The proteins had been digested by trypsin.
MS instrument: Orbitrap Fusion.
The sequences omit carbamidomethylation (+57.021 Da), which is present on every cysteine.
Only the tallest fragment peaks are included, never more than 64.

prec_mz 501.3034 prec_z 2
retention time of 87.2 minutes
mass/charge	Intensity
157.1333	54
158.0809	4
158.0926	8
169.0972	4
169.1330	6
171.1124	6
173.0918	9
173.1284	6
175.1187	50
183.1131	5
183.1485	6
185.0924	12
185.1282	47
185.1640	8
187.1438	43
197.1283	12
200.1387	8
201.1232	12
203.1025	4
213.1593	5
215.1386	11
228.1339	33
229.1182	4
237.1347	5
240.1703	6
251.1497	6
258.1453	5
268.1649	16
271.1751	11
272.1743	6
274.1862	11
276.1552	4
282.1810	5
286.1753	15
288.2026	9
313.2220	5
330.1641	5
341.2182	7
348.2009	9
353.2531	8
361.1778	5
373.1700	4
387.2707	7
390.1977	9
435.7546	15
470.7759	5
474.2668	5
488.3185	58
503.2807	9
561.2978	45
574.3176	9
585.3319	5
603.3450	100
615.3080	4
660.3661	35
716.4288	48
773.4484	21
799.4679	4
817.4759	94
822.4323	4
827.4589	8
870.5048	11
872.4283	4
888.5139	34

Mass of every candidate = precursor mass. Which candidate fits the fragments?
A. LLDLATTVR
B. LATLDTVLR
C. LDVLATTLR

Option B. Matched b and y ions stand at 3 for A, 10 for B and 4 for C.

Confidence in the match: 99%
Fragment annotation: 157.1333 a2, 158.0926 y1-NH3, 173.0918 internal AT, 173.1284 internal TV-CO, 175.1187 y1, 183.1131 internal TV-H2O, 185.1282 b2, 185.1640 internal VL-CO, 187.1438 internal TL-CO, 197.1283 internal TL-H2O, 201.1232 internal TV, 213.1593 internal VL, 215.1386 internal TL, 229.1182 internal LD, 268.1649 b3-H2O, 271.1751 y2-NH3, 286.1753 b3, 288.2026 y2, 330.1641 internal TLD, 387.2707 y3, 435.7546 y8-H2O++, 488.3185 y4, 585.3319 y5-H2O, 603.3450 y5, 716.4288 y6, 799.4679 y7-H2O, 817.4759 y7, 870.5048 y8-H2O, 888.5139 y8
Another precursor seems to contribute: GGILVSLADR, 2+, precursor 500.79. Ions: 228.1339 b3, 341.2182 b4, 474.2668 y4, 561.2978 y5, 660.3661 y6, 773.4484 y7